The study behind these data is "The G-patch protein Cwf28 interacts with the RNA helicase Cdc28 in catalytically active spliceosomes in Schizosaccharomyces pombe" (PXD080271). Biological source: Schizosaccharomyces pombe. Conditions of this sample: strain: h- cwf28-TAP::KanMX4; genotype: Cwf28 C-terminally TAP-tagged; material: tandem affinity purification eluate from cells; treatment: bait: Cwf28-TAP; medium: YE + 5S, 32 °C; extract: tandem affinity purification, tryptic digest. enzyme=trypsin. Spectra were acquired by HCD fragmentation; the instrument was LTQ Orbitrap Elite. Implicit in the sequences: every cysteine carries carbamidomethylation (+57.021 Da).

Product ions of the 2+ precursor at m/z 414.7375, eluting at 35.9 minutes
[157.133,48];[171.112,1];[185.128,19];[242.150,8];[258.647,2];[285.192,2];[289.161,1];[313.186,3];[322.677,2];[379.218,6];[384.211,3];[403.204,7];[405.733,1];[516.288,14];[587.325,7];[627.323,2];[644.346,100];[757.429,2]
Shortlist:
* ALGALNNR	0.99
Chemical formula: C34H61N13O11
Calculated mass: 827.4613 Da
Mass error: -1.1 ppm
Intensity explained: 99%
Organism: Schizosaccharomyces pombe
Cleavage: one end was not made by the enzyme
Order taken from the database: N7-R8
Explained peaks:
a2: 157.133
int. LG: 171.112
b2: 185.128
b3: 242.150
y4++: 258.647
a4: 285.192
y2: 289.161
b4: 313.186
y6++: 322.677
y7++: 379.218
y3: 403.204
precursor-H2O++: 405.733
y4: 516.288
y5: 587.325
y6-NH3: 627.323
y6: 644.346
y7: 757.429